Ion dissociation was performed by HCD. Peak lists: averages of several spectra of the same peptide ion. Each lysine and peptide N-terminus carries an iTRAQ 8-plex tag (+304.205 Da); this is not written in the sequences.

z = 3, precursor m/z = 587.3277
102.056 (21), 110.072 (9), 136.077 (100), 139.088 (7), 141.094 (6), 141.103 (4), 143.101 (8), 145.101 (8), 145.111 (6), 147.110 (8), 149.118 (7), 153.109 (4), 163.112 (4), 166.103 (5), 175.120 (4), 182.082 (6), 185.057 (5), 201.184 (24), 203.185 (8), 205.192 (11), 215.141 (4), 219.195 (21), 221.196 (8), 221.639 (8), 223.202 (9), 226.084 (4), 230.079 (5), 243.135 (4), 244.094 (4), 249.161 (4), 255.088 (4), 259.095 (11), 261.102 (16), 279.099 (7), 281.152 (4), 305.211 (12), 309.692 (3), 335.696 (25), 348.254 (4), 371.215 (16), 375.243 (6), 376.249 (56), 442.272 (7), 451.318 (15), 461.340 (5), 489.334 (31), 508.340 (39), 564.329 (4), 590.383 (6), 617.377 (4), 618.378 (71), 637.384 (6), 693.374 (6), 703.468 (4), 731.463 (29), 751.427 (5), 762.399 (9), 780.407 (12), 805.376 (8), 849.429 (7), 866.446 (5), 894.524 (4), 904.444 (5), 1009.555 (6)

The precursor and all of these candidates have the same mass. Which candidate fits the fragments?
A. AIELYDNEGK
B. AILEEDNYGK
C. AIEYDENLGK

Choice A (AIELYDNEGK). Tally of matched b and y ions: 11 for A, 5 for B and 5 for C.

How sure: 99%
Annotated peaks: 136.08 is imm(Y); 618.38 is b3; 376.25 is b1; 508.34 is y2; 489.33 is b2; 731.46 is b4; 102.06 is imm(E); 451.32 is y1; 305.21 is intact tag; 279.10 is int. YD; 849.43 is y5-NH3; 1009.56 is b6; 637.38 is y3; 590.38 is a3; 461.34 is a2; 230.08 is int. DN; 751.43 is y4; 866.45 is y5; 703.47 is a4; 243.14 is int. IE; 226.08 is int. NE-H2O; 244.09 is int. NE; 348.25 is a1; 894.52 is b5; 215.14 is int. IE-CO